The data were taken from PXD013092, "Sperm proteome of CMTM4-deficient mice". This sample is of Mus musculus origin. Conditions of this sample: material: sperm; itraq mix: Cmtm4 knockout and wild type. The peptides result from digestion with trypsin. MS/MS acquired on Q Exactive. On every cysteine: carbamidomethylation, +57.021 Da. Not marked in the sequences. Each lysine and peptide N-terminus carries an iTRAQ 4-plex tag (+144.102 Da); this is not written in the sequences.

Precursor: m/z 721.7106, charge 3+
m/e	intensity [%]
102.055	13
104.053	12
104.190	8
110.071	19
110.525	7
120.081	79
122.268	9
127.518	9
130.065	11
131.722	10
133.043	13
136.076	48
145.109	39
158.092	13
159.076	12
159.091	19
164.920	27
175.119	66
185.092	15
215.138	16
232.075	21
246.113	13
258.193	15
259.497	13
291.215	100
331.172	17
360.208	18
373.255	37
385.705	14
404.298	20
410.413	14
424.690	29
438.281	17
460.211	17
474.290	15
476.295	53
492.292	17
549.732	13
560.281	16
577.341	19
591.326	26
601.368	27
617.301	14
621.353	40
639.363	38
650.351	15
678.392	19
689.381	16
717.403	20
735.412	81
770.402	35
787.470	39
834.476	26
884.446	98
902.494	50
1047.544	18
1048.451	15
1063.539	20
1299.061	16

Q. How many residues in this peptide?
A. 17 residues long.

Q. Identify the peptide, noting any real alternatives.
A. FLSFMNLTCAVGTTGQK, probability 0.99

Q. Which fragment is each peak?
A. 291.22 = y1, 884.45 = b6, 735.41 = y6, 120.08 = immonium F, 476.30 = y3, 621.35 = b4-H2O, 145.11 = tag ion, 639.36 = b4, 770.40 = b5, 834.48 = y7, 232.08 = CA internal, 717.40 = y6-H2O, 577.34 = y4, 678.39 = y5, 1047.54 = y9-H2O, 492.29 = b3, 215.14 = LT internal, 133.04 = immonium C(cam), 104.05 = immonium M, 159.08 = GT internal

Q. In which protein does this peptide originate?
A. Wings apart-like protein homolog (Wapl, Q65Z40), residues 1172 to 1188.

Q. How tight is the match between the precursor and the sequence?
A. Expected m/z 721.7109; deviation -0.4 ppm.

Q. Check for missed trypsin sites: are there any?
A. It has none.